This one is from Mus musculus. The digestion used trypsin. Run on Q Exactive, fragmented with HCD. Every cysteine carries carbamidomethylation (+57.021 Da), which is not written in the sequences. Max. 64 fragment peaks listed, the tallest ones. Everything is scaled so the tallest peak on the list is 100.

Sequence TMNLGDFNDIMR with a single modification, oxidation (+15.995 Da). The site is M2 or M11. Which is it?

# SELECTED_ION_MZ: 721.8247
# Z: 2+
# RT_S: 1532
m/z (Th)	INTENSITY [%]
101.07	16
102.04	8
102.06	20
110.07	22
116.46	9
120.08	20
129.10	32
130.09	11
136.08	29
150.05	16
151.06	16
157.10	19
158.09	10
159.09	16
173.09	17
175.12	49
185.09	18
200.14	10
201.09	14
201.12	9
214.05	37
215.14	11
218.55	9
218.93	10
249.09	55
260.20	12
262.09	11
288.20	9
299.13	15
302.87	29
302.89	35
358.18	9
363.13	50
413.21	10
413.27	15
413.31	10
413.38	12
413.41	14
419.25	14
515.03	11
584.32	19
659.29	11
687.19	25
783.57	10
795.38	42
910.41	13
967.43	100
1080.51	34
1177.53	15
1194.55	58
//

When tested against b2 at 249.09, y8 at 967.43 and y10 at 1194.55, the placement at M2 holds and the placement at M11 does not. The modification is on M2: TM(+15.99)NLGDFNDIMR.

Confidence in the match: 99%
Matched peaks: immonium F at 120.08, y1-NH3 at 158.09, y1 at 175.12, b2-CH4SO at 185.09, b2 at 249.09, M(+15.99)N internal at 262.09, b3-CH4SO at 299.13, b3 at 363.13, y3 at 419.25, y6 at 795.38, y7 at 910.41, y8 at 967.43, y9 at 1080.51, y10-NH3 at 1177.53, y10 at 1194.55